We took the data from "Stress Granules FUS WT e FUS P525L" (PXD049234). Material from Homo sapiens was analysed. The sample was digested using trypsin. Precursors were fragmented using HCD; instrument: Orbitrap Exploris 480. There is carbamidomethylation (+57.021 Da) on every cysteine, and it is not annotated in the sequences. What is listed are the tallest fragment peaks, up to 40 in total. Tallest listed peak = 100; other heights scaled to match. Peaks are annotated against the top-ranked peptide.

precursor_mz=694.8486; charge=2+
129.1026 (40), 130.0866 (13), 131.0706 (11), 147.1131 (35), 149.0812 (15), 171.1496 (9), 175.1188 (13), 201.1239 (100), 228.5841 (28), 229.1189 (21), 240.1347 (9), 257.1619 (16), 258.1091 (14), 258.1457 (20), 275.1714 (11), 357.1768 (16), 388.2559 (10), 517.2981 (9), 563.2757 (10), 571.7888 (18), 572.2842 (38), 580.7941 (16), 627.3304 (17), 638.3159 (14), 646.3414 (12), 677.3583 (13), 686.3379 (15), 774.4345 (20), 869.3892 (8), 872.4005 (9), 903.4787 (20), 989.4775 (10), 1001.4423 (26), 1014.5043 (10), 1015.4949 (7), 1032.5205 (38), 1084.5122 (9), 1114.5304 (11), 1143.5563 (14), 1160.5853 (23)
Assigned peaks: 201.1239 -> a2, 129.1026 -> y1-H2O, 1032.5205 -> y8, 572.2842 -> y9-NH3++, 147.1131 -> y1, 1001.4423 -> b8, 1160.5853 -> y9, 229.1189 -> b2, 903.4787 -> y7, 258.1457 -> y2-NH3, 774.4345 -> y6, 571.7888 -> y9-H2O++, 257.1619 -> y2-H2O, 580.7941 -> y9++, 357.1768 -> b3, 686.3379 -> parent-NH3++, 1143.5563 -> y9-NH3, 258.1091 -> int. QE, 130.0866 -> y1-NH3, 646.3414 -> y5, 275.1714 -> y2, 1114.5304 -> b9, 1014.5043 -> y8-H2O, 388.2559 -> y3, 872.4005 -> b7, 517.2981 -> y4, 1015.4949 -> y8-NH3
Candidate: DIQEEKEEIQK
Estimated confidence: 99%
Competing matches: -
Mods: none
Chemical formula: C58H97N15O24
Error: -0.3 ppm
Share of listed intensity explained: 78%
Bond coverage: 9 of 10
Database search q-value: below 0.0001
Precursor neutral mass: 1387.683 Da